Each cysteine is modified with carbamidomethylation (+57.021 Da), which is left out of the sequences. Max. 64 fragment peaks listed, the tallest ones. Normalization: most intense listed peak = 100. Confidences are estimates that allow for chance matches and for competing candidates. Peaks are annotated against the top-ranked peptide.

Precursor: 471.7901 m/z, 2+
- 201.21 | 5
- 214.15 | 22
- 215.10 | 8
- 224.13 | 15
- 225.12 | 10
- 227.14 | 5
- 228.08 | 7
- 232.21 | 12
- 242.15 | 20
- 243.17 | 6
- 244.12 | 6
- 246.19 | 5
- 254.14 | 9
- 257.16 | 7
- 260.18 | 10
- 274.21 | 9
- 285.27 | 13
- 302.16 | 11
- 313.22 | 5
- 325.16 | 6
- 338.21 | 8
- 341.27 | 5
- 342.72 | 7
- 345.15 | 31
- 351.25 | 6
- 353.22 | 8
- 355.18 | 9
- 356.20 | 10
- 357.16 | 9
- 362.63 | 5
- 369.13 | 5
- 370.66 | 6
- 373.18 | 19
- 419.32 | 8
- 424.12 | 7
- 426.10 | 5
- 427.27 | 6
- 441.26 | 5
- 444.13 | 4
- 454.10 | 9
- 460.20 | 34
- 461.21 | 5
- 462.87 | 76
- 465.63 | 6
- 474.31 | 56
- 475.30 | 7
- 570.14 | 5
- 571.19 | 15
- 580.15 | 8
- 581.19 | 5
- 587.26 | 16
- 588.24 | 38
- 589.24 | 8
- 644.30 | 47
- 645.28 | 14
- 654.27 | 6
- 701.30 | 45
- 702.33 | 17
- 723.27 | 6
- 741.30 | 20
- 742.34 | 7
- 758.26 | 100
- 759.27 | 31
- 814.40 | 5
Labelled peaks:
- y2, 274.21
- y3, 373.18
- y4, 474.31
- y5, 587.26
- y6, 644.30
- y7, 758.26
- y2-NH3, 257.16
- y3-H2O, 355.18
- y7-NH3, 741.30
- b4-H2O, 338.21
- b4 or y3-NH3, 356.20
- p-H2O++, 462.87
- y4 iso1, 475.30
- y6 iso1, 645.28
- y7-NH3 iso1, 742.34
- y7 iso1, 759.27
First choice: ALNGLTVVR
Est. probability: 0.99
Mods: none
Mass error: -0.2 ppm
Intensity explained: 46%
Bonds covered: 6 of 8
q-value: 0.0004
From protein: Uroporphyrinogen-III C-methyltransferase (nasF, P42437)
Protein positions: 80-88

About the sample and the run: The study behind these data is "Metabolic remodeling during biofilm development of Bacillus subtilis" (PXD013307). The sample is from Bacillus subtilis subsp. subtilis NCIB 3610 = ATCC 6051 = DSM 10. Sample conditions: strain: NCIB 3610; material: pellicle biofilm cells; time: 32 h. Digestion was done with trypsin. Note that fragmentation was by HCD. Fragment masses are of low resolution, good to about 0.5 m/z.